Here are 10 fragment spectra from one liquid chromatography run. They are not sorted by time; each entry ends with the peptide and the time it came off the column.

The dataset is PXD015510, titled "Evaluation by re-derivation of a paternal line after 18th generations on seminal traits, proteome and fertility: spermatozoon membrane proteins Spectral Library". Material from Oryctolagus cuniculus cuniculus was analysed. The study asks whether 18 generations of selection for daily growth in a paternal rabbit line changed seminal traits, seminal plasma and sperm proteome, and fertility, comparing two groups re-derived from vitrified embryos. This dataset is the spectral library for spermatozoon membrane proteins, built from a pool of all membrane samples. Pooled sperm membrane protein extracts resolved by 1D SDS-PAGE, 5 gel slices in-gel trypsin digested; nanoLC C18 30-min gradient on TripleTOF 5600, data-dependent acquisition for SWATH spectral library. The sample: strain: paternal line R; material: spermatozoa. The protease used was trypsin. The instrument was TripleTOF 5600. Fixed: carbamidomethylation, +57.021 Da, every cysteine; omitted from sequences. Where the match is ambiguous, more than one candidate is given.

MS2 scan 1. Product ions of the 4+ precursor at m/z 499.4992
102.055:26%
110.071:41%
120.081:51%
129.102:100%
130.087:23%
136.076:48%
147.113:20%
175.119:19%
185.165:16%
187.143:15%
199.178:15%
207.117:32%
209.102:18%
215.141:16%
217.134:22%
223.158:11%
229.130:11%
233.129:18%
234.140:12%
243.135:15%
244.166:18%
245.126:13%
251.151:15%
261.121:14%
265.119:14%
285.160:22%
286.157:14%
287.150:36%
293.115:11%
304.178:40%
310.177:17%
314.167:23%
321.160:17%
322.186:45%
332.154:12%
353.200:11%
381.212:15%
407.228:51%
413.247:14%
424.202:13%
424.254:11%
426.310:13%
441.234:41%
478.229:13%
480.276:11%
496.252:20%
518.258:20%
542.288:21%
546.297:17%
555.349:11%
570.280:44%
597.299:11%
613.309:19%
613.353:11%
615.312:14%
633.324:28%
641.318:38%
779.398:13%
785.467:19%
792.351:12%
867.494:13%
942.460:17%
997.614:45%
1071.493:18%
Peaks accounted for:
147.11	y1 +K
310.18	y2 +Y
407.23	y3 +P
633.32	y5 +PE
304.18	b2 +FR
441.23	b3 +H
570.28	b4 +E
641.32	b5 +A
321.16	b5(2+)
129.10	y1-18
130.09	y1-17
518.26	y4-18
615.31	y5-18
287.15	b2-17
424.20	b3-17
478.23	b8-17(2+)
413.25	a3
542.29	a4
102.06	E immonium
110.07	H immonium
120.08	F immonium
136.08	Y immonium
Leading candidate: FRHEAPFSFKDPEPYK, almost certain
Recorded at 25.9 min

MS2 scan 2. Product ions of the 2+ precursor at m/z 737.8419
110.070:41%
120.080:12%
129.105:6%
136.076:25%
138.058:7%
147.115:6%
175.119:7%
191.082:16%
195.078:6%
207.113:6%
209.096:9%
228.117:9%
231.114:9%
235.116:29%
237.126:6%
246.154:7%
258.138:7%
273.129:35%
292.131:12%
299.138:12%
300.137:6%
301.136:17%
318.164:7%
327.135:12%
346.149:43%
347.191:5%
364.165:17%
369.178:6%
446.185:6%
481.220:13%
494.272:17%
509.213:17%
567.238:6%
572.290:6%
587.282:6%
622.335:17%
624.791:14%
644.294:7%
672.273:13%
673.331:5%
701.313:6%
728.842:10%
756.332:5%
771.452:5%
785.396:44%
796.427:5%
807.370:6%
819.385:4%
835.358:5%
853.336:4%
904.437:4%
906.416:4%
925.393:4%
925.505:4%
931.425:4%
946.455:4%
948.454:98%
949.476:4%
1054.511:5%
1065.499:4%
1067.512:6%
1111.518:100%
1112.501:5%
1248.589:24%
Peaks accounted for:
175.12	y1 +R
246.15	y2 +A
494.27	y4 +FT
622.34	y5 +Q
785.40	y6 +Y
948.45	y7 +Y
1111.52	y8 +Y
1248.59	y9 +H
624.79	y9(2+)
673.33	y10(2+) +P
364.17	b3 +EPH
853.34	b6 +YYY
931.43	y7-17
209.10	b2-18
346.15	b3-18
509.21	b4-18
672.27	b5-18
835.36	b6-18
728.84	precursor-18(2+)
235.12	int PH
292.13	int YQ
299.14	int YY-28
327.14	int YY
110.07	H immonium
120.08	F immonium
136.08	Y immonium
Leading candidate: EPHYYYQFTAR, almost certain
Recorded at 27.5 min

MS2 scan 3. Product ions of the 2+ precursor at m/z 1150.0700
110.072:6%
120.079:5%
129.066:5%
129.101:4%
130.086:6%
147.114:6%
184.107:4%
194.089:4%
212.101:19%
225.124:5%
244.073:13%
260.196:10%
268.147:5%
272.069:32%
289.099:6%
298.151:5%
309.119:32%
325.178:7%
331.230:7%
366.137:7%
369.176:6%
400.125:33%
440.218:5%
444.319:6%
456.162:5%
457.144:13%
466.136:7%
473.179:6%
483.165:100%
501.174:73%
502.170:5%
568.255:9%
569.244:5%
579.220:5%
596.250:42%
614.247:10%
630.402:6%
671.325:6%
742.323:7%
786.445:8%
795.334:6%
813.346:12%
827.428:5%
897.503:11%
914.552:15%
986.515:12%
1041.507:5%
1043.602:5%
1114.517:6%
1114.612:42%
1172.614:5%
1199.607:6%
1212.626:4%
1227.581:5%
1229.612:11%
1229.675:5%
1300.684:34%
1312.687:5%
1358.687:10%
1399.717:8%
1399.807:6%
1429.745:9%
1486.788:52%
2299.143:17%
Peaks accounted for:
147.11	y1 +K
260.20	y2 +L
331.23	y3 +A
444.32	y4 +L
914.55	y8
1043.60	y9 +E
1114.61	y10 +A
1300.68	y12 +AD
1486.79	y14 +SV
272.07	b2 +[Gln->pyro-Glu]-QC
400.13	b3 +Q
501.17	b4 +T
742.32	b6 +LQ
813.35	b7 +A
129.10	y1-18
130.09	y1-17
897.50	y8-17
1212.63	y11-17
483.17	b4-18
596.25	b5-18
795.33	b7-18
244.07	a2
473.18	a4
2299.14	precursor
289.10	int CQ
Leading candidate: [Gln->pyro-Glu]-QCQTLQASVADAEQRGELALK, almost certain
Recorded at 41.8 min

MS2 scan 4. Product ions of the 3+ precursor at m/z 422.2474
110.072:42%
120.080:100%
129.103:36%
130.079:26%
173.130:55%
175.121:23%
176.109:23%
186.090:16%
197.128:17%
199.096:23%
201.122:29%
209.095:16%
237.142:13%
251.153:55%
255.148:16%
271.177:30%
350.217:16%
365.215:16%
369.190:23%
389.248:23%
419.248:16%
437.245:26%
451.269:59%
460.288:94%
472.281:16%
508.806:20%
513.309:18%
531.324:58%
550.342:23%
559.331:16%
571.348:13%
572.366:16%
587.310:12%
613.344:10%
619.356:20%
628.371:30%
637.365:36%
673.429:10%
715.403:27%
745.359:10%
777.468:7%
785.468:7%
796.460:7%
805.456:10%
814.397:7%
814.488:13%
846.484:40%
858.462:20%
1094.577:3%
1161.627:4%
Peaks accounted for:
175.12	y1 +R
389.25	y3 +TL
460.29	y4 +A
531.32	y5 +A
628.37	y6 +P
715.40	y7 +S
814.49	y8 +V
201.12	b2 +SL
451.27	b4 +LH
550.34	b5 +V
637.37	b6 +S
805.46	b8 +PA
271.18	y2-17
513.31	y5-18
796.46	y8-18
619.36	b6-18
173.13	a2
350.22	int LHV
110.07	H immonium
Leading candidate: SLLHVSPAATLR, highly likely
Recorded at 28.2 min

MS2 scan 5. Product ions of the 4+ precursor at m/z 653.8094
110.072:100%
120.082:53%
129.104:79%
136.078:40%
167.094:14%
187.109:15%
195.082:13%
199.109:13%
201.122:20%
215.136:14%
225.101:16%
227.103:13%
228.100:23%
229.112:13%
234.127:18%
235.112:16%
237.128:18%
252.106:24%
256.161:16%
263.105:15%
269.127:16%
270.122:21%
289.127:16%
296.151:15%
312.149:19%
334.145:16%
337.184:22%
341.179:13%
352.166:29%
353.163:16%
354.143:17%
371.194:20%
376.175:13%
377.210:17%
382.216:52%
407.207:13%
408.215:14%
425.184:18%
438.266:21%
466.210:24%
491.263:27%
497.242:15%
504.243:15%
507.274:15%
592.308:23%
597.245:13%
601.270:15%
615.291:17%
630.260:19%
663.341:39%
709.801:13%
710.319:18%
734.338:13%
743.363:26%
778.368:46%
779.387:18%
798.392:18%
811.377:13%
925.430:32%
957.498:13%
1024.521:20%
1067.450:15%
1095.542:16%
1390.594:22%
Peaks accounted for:
377.21	y3 +TTR
491.26	y4 +N
592.31	y5 +T
663.34	y6 +A
778.37	y7 +D
925.43	y8 +F
1024.52	y9 +V
1095.54	y10 +A
352.17	b3 +DVH
466.21	b4 +N
709.80	b12(2+)
237.13	y4-18(2+)
504.24	y9-17(2+)
334.15	b3-18
811.38	b7-18
187.11	a2
354.14	int SHE
110.07	H immonium
120.08	F immonium
136.08	Y immonium
Leading candidate: DVHNYLSHEEGHVAVFDATNTTR, almost certain
Recorded at 29.7 min

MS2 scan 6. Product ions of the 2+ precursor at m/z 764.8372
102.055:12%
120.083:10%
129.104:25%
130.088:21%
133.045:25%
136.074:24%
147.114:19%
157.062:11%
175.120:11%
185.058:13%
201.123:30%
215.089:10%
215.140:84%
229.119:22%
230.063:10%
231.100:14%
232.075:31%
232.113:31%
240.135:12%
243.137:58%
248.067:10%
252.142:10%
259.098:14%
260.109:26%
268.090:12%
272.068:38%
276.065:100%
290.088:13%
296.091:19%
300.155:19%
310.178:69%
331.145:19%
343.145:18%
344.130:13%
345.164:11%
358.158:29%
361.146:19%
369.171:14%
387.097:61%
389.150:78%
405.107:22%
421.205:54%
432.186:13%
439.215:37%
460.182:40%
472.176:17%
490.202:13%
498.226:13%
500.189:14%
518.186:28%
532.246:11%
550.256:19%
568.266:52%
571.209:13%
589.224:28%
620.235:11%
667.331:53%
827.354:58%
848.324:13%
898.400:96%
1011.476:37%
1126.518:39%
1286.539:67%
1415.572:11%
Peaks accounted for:
147.11	y1 +K
310.18	y2 +Y
439.22	y3 +E
568.27	y4 +E
667.33	y5 +V
827.35	y6 +C
898.40	y7 +A
1011.48	y8 +L
1126.52	y9 +D
1286.54	y10 +C
1415.57	y11 +E
243.14	b2 +IE
518.19	b4 +CD
129.10	y1-18
130.09	y1-17
421.21	y3-18
550.26	y4-18
500.19	b4-18
215.14	a2
201.12	int DL-28
229.12	int DL
232.08	int AC
232.11	int CV-28
260.11	int CV
276.07	int CD
300.16	int DLA
331.15	int ACV
387.10	int ECD-18
389.15	int CDL
405.11	int ECD
102.06	E immonium
133.05	C(cam) immonium
136.07	Y immonium
Leading candidate: IECDLACVEEYK, almost certain
Recorded at 30.4 min

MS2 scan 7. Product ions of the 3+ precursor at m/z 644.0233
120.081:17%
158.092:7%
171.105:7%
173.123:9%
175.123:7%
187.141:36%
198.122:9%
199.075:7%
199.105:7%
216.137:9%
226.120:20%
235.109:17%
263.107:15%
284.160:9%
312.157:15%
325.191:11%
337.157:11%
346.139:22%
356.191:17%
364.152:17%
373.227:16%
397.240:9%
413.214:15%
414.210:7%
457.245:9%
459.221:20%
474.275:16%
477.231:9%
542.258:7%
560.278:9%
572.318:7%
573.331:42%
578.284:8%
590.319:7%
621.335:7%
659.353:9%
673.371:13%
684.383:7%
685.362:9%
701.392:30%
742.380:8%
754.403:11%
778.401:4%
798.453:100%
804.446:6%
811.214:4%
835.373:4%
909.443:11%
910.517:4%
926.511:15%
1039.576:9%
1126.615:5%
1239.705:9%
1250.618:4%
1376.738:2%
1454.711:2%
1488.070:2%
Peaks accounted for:
474.28	y4
573.33	y5 +V
701.39	y6 +Q
798.45	y7 +P
926.51	y8 +Q
1039.58	y9 +L
1126.62	y10 +S
1239.71	y11 +L
477.23	b4
578.28	b5 +T
804.45	b7 +LL
158.09	y1-17
356.19	y3-17
457.25	y4-17
459.22	b4-18
560.28	b5-18
187.14	a2
198.12	int QP-28
199.11	int TP
226.12	int QP
346.14	int FDT-18
364.15	int FDT
120.08	F immonium
Leading candidate: TLFDTLLSLQPQVTPTR, almost certain
Recorded at 54.6 min

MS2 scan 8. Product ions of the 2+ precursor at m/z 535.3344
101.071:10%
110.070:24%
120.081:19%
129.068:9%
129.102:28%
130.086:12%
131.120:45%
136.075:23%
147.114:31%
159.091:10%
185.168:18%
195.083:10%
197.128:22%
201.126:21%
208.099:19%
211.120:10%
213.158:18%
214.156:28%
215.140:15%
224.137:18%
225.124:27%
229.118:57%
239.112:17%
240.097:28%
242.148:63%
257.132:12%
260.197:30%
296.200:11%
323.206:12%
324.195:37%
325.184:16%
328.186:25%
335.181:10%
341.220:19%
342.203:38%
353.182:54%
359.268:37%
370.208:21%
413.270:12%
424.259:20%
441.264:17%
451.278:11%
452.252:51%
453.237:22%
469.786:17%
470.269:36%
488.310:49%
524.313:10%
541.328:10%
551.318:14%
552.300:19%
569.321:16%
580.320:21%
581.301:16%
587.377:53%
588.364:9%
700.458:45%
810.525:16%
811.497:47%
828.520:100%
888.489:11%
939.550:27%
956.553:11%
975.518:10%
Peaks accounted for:
147.11	y1 +K
260.20	y2 +L
359.27	y3 +V
488.31	y4 +E
587.38	y5 +V
700.46	y6 +L
828.52	y7 +Q
242.15	b2 +LQ
370.21	b3 +Q
129.10	y1-18
130.09	y1-17
811.50	y7-17
939.55	y8-17
469.79	y8-18(2+)
224.14	b2-18
225.12	b2-17
353.18	b3-17
214.16	a2
213.16	int LV
229.12	int VE
324.20	int LVE-18
328.19	int VEV
341.22	int QLV
342.20	int LVE
101.07	Q immonium
Leading candidate: LQQLVEVLK, almost certain
Recorded at 32.3 min

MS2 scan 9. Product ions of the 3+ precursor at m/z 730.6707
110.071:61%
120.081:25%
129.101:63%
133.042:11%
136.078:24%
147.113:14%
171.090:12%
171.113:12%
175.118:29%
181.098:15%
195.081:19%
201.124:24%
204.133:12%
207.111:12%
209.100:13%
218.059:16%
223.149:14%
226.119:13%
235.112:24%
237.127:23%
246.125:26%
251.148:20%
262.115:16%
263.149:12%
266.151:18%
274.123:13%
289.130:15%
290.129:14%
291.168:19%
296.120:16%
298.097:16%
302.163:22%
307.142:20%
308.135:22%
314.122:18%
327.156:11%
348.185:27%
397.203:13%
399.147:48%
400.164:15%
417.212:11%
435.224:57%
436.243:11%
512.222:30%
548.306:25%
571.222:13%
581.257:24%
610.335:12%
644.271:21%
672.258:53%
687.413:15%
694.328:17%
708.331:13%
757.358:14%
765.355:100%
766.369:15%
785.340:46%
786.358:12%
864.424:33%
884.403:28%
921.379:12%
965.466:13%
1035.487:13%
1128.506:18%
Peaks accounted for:
147.11	y1 +K
204.13	y2 +G
291.17	y3 +S
348.19	y4 +G
435.22	y5 +S
548.31	y6 +I
708.33	y7 +C
765.36	y8 +G
864.42	y9 +V
965.47	y10 +T
399.15	b3 +TCH
512.22	b4 +L
672.26	b5 +C
785.34	b6 +L
884.40	b7 +V
129.10	y1-18
417.21	y5-18
694.33	y14-18(2+)
201.12	int TV
218.06	int GC
246.13	int LC-28
251.15	int HL
274.12	int LC
298.10	int CH
110.07	H immonium
133.04	C(cam) immonium
Leading candidate: TCHLCLVEDPTVGCISGSGK, almost certain
Recorded at 31.3 min

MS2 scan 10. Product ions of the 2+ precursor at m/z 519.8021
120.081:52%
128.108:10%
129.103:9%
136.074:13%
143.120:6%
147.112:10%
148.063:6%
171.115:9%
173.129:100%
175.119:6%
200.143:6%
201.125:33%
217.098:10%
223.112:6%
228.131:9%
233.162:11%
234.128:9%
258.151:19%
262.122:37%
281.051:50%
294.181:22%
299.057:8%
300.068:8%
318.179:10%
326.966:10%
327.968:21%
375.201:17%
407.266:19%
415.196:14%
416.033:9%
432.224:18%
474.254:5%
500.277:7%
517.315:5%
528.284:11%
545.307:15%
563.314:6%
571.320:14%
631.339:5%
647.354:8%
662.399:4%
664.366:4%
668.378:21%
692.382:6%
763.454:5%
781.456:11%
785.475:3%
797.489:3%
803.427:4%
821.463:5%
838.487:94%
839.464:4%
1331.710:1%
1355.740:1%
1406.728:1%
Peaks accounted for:
147.11	y1 +K
294.18	y2 +F
407.27	y3 +I
668.38	y5 +FN
781.46	y6 +I
838.49	y7 +G
201.13	b2 +SI
129.10	y1-18
821.46	y7-17
173.13	a2
143.12	int IG-28
171.12	int IG
262.12	int FN
375.20	int IFN
432.22	int GIFN
120.08	F immonium
Leading candidate: SIGIFNIFK, almost certain
Recorded at 49.3 min